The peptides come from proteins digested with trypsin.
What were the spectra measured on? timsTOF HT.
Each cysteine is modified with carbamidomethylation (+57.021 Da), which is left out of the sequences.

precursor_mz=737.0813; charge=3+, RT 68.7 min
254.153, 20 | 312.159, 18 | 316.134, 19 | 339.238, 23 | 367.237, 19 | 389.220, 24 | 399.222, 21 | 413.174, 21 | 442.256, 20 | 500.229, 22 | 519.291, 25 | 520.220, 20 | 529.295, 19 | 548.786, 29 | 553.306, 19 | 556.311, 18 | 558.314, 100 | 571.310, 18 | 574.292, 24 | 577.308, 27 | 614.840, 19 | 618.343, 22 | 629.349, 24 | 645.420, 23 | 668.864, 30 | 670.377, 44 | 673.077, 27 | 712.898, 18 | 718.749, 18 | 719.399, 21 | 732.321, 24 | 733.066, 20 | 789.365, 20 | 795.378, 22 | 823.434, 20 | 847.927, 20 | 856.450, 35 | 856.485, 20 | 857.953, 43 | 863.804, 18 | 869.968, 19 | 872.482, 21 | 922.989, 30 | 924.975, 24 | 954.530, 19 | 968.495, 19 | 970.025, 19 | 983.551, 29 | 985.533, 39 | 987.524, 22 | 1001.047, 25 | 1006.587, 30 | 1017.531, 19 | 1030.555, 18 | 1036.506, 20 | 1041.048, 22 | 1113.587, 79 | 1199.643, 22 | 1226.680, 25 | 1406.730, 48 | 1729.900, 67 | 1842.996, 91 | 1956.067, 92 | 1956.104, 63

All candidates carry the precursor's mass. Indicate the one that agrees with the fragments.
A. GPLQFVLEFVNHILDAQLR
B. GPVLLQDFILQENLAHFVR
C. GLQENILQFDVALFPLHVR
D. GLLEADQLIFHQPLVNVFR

Best fit: B
A count of matched b and y ions gives 0 for A, 13 for B, 0 for C and 0 for D.

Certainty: 0.99
Peak assignments: 254.153: b3+; 339.238: a4+; 367.237: b4+; 548.786: y9-NH3++; 558.314: y4+; 629.349: y5+; 670.377: y11++; 856.450: y14-H2O++; 856.485: y7+; 968.495: y8-NH3+; 970.025: y16-NH3++; 983.551: b9+; 985.533: y8+; 1113.587: y9+; 1226.680: y10+; 1729.900: y14+; 1842.996: y15+; 1956.067: y16+